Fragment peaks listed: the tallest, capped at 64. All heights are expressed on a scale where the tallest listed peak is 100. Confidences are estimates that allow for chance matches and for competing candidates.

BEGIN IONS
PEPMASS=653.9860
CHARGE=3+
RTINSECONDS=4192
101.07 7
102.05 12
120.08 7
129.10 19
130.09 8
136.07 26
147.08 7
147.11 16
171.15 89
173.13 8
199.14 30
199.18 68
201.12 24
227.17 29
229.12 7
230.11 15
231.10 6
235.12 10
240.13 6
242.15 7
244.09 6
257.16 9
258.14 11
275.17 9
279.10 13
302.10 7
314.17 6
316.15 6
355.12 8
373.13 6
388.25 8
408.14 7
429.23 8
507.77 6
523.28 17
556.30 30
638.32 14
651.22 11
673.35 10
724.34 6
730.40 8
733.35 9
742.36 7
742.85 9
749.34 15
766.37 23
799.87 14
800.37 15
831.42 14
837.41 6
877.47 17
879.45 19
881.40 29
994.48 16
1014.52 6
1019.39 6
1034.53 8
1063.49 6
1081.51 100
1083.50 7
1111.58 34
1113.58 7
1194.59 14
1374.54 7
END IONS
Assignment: VVYDEQDPHFENVLQK, confident, 99%
Modified residues: none; Molecular formula: C88H130N22O29; Monoisotopic mass: 1958.9374 Da; Backbone bonds with an ion: 10 of 15; Source protein: HPr family phosphocarrier protein (GXM18_13470, A0ABX6JH46); Residues: 56-71; Order not fixed by the main ion series: E5-D7, E11-V13
Annotation:
147.11 → y_1
275.17 → y_2
388.25 → y_3
730.40 → y_6
877.47 → y_7
1014.52 → y_8
507.77 → y_8^2+
1111.58 → y_9
556.30 → y_9^2+
742.36 → y_12^2+
799.87 → y_13^2+
881.40 → y_14^2+
199.14 → b_2
129.10 → y_1-18
130.09 → y_1-17
257.16 → y_2-18
258.14 → y_2-17
733.35 → y_12-18^2+
171.15 → a_2
355.12 → internal DEQ-18
373.13 → internal DEQ
408.14 → internal YDE
724.34 → internal PHFENV
101.07 → imm. Q
102.05 → imm. E
120.08 → imm. F
136.07 → imm. Y
742.85 → y_12^2+ isotope
800.37 → y_13^2+ isotope

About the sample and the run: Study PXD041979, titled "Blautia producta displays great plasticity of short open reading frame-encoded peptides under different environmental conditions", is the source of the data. The material is from Blautia producta ATCC 27340 = DSM 2950. Experimental condition: strain: DSM 2950; genome: CP039126; material: cells; time: exponential phase; medium: YCFA; extract: low-molecular-weight fraction, basic depletion (ACN/TEAB). The proteins underwent trypsin digestion. Fragmentation = HCD.